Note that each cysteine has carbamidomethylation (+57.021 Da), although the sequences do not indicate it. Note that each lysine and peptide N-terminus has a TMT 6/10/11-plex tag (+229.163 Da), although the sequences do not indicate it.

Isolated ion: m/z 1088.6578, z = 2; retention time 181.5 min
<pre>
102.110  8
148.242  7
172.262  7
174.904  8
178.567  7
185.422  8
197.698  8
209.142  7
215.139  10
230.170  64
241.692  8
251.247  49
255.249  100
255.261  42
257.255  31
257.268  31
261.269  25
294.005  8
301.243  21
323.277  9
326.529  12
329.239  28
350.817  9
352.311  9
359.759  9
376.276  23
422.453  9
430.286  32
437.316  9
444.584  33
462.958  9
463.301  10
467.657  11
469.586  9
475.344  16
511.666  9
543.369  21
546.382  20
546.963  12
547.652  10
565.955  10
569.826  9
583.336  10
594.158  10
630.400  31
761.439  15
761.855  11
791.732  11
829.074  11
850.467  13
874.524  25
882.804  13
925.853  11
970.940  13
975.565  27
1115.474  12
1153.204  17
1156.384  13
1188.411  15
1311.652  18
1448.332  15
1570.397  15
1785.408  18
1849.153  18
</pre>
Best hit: VTLSMLTVGDGLTLAVK, probability 0.99
PTMs: only the fixed ones
Chemical formula: C92[13C]8H176N20[15N]2O28S
Error: +2.6 ppm
Share of listed intensity explained: 29%
Backbone bonds with an ion: 10 of 16
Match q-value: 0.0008
Source protein: Catechol-O-methyltransferase domain containing 1 (A0A3Q2DIW1)
Protein's organism: Cyprinodon variegatus
Precursor neutral mass: 2175.301 Da
Residues the ladder does not order: V8-L14
Peak assignments: whole tag 230.17, a1 301.24, b1 329.24, y1 376.28, b2 430.29, y2 475.34, b3 543.37, y3 546.38, b4 630.40, b5 761.44, b6 874.52, b7 975.57

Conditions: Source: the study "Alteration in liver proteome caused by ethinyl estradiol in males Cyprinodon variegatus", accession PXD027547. Species sampled: Cyprinodon variegatus. For digestion, trypsin was used. MS instrument: LTQ Orbitrap Elite.